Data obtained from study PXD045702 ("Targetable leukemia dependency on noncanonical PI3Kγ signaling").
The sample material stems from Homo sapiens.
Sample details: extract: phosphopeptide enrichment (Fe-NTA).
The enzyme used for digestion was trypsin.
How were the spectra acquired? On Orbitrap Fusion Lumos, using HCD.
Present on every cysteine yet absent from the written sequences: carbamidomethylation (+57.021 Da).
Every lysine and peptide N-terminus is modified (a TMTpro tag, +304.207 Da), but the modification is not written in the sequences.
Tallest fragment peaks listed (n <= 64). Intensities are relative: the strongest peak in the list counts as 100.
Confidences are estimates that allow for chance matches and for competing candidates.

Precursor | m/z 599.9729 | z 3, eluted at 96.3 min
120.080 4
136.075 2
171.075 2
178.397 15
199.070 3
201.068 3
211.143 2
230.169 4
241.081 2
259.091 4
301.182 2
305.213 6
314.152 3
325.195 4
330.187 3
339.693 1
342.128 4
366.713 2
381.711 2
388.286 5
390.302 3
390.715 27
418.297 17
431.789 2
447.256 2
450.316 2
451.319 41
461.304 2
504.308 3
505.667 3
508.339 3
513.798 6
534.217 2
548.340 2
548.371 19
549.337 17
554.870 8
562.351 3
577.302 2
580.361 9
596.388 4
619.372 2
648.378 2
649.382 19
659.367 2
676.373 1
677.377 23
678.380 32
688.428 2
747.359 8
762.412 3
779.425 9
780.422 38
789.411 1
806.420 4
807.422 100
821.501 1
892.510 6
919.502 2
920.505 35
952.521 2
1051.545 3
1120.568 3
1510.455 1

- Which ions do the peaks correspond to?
  - 451.319: y(1) +K
- 580.361: y(2) +E
- 747.359: y(3) +S(ph)
- 418.297: b(1) +L
- 549.337: b(2) +M
- 678.380: b(3) +E
- 807.422: b(4) +E
- 920.505: b(5) +I
- 1051.545: b(6) +M
- 562.351: y(2)-18
- 649.382: y(3)-98
- 325.195: y(3)-98^2+
- 780.422: y(4)-98
- 390.715: y(4)-98^2+
- 447.256: y(5)-98^2+
- 789.411: b(4)-18
- 1120.568: b(7)-98
- 390.302: a(1)
- 779.425: a(4)
- 892.510: a(5)
- 241.081: int. EE-18
- 259.091: int. EE
- 305.213: tag ion

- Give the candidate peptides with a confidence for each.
  LMEEIMS(ph)EK
Assignment confidence: firm, 99%